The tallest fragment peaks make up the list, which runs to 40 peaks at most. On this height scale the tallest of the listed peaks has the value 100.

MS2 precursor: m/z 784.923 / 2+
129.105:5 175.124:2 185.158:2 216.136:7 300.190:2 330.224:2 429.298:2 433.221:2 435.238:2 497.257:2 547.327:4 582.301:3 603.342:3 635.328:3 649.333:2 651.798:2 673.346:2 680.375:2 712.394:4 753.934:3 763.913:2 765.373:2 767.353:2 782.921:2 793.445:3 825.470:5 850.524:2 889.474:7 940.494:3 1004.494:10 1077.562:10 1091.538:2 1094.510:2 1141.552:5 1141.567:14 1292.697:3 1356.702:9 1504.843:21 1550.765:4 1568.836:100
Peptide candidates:
1. VISKHDLGHFM(+15.99)LR	confident, 99%
Elemental formula: C70H113N21O18S
Bonds covered: 8 of 12
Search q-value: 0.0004
Organism: Homo sapiens
Assigned peaks:
129.105 5 unknown
175.124 2 unknown
185.158 2 unknown
216.136 7 unknown
300.190 2 b3
330.224 2 unknown
429.298 2 unknown
433.221 2 unknown
435.238 2 y3
497.257 2 unknown
547.327 4 b5-H2O
582.301 3 y4
603.342 3 unknown
635.328 3 y10++
649.333 2 unknown
651.798 2 unknown
673.346 2 unknown
680.375 2 b6
712.394 4 unknown
753.934 3 unknown
763.913 2 unknown
765.373 2 unknown
767.353 2 unknown
782.921 2 unknown
793.445 3 b7
825.470 5 y7-CH4SO
850.524 2 unknown
889.474 7 y7
940.494 3 y8-CH4SO
1004.494 10 y8
1077.562 10 y9-CH4SO
1091.538 2 unknown
1094.510 2 unknown
1141.552 5 y9
1141.567 14 unknown
1292.697 3 unknown
1356.702 9 y11
1504.843 21 unknown
1550.765 4 unknown
1568.836 100 parent

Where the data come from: Organisms in this study: Homo sapiens and Trypanosoma cruzi cruzi. The study develops an affinity chromatography protocol to deplete glycoproteins, albumin and immunoglobulins from mucinous pseudomyxoma peritonei tumours so that their proteome can be measured. Soft and hard mucin samples from low- and high-grade tumours were compared with control appendix and normal colon tissue by SWATH label-free quantification. Proteolysis: trypsin. The data come from TripleTOF 6600.